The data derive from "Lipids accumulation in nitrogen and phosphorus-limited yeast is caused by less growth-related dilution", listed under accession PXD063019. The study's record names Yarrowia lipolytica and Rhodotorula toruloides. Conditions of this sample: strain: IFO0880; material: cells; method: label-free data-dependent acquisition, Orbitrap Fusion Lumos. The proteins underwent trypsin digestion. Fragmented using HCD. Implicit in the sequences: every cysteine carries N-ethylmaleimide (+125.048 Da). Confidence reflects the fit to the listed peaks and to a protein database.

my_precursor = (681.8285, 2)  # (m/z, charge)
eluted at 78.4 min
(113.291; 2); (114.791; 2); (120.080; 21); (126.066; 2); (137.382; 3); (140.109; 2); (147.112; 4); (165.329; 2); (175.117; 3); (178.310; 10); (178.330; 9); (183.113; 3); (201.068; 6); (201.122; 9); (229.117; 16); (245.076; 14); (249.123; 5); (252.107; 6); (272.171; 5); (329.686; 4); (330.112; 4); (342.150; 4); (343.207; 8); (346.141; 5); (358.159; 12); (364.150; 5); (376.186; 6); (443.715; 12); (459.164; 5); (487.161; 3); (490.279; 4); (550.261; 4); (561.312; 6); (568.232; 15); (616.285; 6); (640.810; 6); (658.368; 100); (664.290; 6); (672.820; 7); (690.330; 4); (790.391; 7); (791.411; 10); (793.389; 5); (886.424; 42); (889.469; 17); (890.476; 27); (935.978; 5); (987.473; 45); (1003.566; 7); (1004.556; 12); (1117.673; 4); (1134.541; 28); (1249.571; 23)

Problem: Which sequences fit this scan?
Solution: IDFTCPAFAPR (99%)

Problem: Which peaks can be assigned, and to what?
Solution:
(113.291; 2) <?>; (114.791; 2) <?>; (120.080; 21) <F immonium>; (126.066; 2) <?>; (137.382; 3) <?>; (140.109; 2) <?>; (147.112; 4) <?>; (165.329; 2) <?>; (175.117; 3) <y1>; (178.310; 10) <?>; (178.330; 9) <?>; (183.113; 3) <?>; (201.068; 6) <?>; (201.122; 9) <a2>; (229.117; 16) <b2>; (245.076; 14) <?>; (249.123; 5) <int. FT>; (252.107; 6) <?>; (272.171; 5) <y2>; (329.686; 4) <y6(2+)>; (330.112; 4) <int. TC>; (342.150; 4) <?>; (343.207; 8) <y3>; (346.141; 5) <int. DFT-H2O>; (358.159; 12) <?>; (364.150; 5) <int. DFT>; (376.186; 6) <b3>; (443.715; 12) <y7(2+)>; (459.164; 5) <?>; (487.161; 3) <?>; (490.279; 4) <y4>; (550.261; 4) <?>; (561.312; 6) <y5>; (568.232; 15) <?>; (616.285; 6) <y10-H2O(2+)>; (640.810; 6) <?>; (658.368; 100) <y6>; (664.290; 6) <?>; (672.820; 7) <precursor-H2O(2+)>; (690.330; 4) <?>; (790.391; 7) <?>; (791.411; 10) <?>; (793.389; 5) <?>; (886.424; 42) <y7>; (889.469; 17) <?>; (890.476; 27) <?>; (935.978; 5) <?>; (987.473; 45) <y8>; (1003.566; 7) <?>; (1004.556; 12) <?>; (1117.673; 4) <?>; (1134.541; 28) <y9>; (1249.571; 23) <y10>